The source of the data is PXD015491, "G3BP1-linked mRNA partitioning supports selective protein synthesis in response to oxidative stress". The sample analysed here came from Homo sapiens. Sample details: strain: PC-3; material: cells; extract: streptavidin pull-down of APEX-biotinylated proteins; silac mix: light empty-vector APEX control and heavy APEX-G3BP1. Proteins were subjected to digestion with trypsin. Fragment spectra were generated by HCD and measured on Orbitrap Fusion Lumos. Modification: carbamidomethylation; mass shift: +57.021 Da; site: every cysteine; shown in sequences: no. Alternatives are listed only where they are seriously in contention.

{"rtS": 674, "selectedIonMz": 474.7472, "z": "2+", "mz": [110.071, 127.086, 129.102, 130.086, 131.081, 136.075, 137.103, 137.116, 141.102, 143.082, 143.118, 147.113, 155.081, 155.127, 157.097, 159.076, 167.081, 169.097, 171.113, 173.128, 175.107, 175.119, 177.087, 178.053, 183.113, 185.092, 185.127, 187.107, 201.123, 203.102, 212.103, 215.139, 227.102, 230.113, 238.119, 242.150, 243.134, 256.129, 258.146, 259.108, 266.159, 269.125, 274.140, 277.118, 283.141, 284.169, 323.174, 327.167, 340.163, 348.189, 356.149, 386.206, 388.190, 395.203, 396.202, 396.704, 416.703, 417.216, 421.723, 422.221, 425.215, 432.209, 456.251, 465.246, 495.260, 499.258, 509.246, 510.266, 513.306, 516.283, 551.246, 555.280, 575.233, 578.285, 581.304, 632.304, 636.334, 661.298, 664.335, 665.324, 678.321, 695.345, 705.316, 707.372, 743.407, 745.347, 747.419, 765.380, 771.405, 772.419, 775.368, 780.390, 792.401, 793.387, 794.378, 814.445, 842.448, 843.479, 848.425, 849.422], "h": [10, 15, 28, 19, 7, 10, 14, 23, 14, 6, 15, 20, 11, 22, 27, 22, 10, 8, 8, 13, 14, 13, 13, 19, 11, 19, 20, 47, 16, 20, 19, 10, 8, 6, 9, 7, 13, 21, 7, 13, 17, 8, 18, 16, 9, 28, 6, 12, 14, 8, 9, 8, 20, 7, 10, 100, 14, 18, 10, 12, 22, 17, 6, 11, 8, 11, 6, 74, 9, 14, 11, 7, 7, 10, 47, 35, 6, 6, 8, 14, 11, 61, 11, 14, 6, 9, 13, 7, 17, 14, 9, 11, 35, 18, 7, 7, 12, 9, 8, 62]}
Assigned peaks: 155.127 -> y1 +K(+8); 284.169 -> y2 +E; 510.266 -> y4 +PE; 581.304 -> y5 +A; 695.345 -> y6 +N; 792.401 -> y7 +P; 396.704 -> y7^2; 849.422 -> y8 +G; 425.215 -> y8^2; 157.097 -> b2 +VG; 665.324 -> b7; 794.378 -> b8 +E; 137.116 -> y1-H2O; 266.159 -> y2-H2O; 395.203 -> y3-H2O; 678.321 -> y6-NH3; 775.368 -> y7-NH3; 388.190 -> y7-NH3^2; 416.703 -> y8-NH3^2; 129.102 -> a2; 269.125 -> GPN internal; 283.141 -> PNA internal; 340.163 -> GPNA internal
Candidates, best first:
1) VGPNAPEEK(+8) [99%]
Monoisotopic mass: 947.4804 Da
Precursor error: -0.5 ppm
From protein: Fragile X messenger ribonucleoprotein 1 (FMR1, Q06787)
Species: Homo sapiens
Neutral mass: 947.480 Da
Order not fixed by the main ion series: P6-E7